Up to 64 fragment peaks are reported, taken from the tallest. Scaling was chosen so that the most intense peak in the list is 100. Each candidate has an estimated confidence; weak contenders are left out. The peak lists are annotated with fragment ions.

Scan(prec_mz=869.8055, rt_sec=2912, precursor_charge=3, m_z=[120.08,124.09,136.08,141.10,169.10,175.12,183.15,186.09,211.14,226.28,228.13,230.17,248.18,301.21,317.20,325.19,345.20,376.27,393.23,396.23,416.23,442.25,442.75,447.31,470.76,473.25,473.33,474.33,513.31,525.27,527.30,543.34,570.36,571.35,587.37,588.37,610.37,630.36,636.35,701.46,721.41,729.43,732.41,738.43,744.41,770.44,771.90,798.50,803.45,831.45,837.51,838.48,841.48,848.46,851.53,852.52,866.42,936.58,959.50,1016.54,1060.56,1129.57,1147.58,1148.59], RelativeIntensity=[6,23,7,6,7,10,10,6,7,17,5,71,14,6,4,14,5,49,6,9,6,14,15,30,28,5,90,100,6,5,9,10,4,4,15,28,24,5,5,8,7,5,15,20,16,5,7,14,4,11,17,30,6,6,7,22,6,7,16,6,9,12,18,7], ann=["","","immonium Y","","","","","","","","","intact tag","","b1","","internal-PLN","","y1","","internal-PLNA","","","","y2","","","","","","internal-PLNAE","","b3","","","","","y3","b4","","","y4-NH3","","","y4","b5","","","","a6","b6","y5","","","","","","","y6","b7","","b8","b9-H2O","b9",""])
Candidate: (tmt)-AIESNSQTSPLNAEVVQYAK(tmt) - 99%
Modified residues: a TMT 6/10/11-plex tag on the N-terminus and a TMT 6/10/11-plex tag on K20; Bonds covered: 14 of 19; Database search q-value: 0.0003; From protein: F-box/LRR-repeat protein 4 (FBXL4, Q9UKA2); Protein's organism: Homo sapiens; Precursor neutral mass: 2606.395 Da; Order not shown by the fragments: I2-E3, P10-E14

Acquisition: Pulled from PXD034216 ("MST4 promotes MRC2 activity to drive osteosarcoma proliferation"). Biological source: Homo sapiens. Sample conditions: strain: SaOS-2; material: osteosarcoma cells; tmt mix: MST4 overexpression and empty vector control, three replicates each. Proteolysis was carried out with trypsin. MS2 spectra: HCD, acquired on Orbitrap Fusion.